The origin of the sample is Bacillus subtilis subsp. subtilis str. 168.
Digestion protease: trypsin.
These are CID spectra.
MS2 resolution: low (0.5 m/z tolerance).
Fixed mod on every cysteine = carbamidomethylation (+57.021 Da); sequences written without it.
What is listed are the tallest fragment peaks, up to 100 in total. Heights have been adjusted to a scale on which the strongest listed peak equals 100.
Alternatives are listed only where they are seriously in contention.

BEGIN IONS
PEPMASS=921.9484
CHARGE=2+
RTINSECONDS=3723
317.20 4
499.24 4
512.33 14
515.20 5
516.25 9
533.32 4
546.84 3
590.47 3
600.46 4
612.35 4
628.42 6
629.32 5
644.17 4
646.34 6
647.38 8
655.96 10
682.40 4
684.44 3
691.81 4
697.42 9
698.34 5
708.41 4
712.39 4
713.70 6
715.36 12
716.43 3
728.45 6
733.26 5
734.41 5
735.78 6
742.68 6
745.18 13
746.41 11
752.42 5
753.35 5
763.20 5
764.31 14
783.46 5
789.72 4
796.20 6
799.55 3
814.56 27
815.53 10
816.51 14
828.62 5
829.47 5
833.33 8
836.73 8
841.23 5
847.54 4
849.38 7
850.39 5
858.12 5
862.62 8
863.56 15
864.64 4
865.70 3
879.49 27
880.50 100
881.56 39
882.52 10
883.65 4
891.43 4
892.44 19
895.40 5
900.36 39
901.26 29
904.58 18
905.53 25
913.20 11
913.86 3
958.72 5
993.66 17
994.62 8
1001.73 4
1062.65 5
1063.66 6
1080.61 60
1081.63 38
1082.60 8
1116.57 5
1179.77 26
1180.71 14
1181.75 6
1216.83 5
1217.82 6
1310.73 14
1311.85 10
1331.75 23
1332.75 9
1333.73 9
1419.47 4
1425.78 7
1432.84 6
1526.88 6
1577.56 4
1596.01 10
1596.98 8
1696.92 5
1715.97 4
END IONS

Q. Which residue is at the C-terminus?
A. K = lysine.

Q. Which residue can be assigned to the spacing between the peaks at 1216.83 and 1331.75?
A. A gap of 114.92 fits aspartate (D), residue mass 115.03.

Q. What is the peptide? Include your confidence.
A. TNTTDMVSIPRDTYTK
Certainty: 0.99

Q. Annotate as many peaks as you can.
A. 880.50 is y7, 1080.61 is y9, 881.56 is y7 iso1, 1081.63 is y9 iso1, 814.56 is y14²⁺, 1179.77 is y10, 1331.75 is b12, 993.66 is y8, 863.56 is y7-NH3, 1180.71 is y10 iso1, 512.33 is y4, 1310.73 is y11, 764.31 is y13²⁺, 913.20 is prec-H2O²⁺, 1311.85 is y11 iso1, 655.96 is y11²⁺, 1332.75 is b12 iso1, 516.25 is b5-NH3, 862.62 is y7-H2O or y15-H2O²⁺, 833.33 is b8-NH3, 647.38 is b6-NH3, 994.62 is y8 iso1, 1425.78 is y12, 1432.84 is b13, 1063.66 is y9-NH3, 646.34 is b6-H2O, 1526.88 is y13, 1216.83 is b11, 1062.65 is y9-H2O, 515.20 is b5-H2O, 1696.92 is b15, 783.46 is y6, 533.32 is b5, 317.20 is b3, 864.64 is y7-NH3 iso1, 590.47 is y10²⁺

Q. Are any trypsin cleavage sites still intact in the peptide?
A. 1 found, after R11.

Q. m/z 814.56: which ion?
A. Ion y14²⁺ is the peak at m/z 814.56: the last 14 residues (TTDMVSIPRDTYTK), charge 2+.

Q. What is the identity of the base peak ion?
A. You are looking at y7 at m/z 880.50, which corresponds to the last 7 residues (PRDTYTK), charge 1+.

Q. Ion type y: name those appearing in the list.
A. y4, y6, y7, y8, y9, y10, y11, y12, y13 and y14.